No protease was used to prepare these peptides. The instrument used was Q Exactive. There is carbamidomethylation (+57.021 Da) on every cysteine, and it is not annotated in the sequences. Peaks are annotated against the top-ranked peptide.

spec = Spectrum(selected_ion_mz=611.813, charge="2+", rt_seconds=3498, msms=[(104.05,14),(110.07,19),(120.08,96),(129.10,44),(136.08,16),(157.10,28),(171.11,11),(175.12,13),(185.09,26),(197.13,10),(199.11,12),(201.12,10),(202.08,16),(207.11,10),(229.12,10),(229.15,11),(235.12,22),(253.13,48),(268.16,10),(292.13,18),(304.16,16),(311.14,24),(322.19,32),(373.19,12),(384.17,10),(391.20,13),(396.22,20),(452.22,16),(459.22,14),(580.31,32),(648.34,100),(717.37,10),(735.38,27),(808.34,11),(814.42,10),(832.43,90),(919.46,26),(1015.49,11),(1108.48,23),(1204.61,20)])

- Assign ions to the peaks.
  253.13 y2 +PH
452.22 y4 +AQ
648.34 y6 +PV
735.38 y7 +S
832.43 y8 +P
919.46 y9 +S
157.10 b2 +VG
304.16 b3 +F
391.20 b4 +S
235.12 y2-H2O
814.42 y8-H2O
373.19 b4-H2O
129.10 a2
171.11 int VA
185.09 int SP
197.13 int PV
268.16 int PVA
292.13 int GFS
396.22 int PVAQ
580.31 int PSPVAQ
110.07 H immonium
120.08 F immonium

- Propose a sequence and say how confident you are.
  * VGFSPSPVAQPH 0.99

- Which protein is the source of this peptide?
  Phosphatidylinositol-binding clathrin assembly protein (Picalm, Q7M6Y3), residues 469 to 480.

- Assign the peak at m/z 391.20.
  That peak, m/z 391.20, is b4: the first 4 residues (VGFS), charge 1+.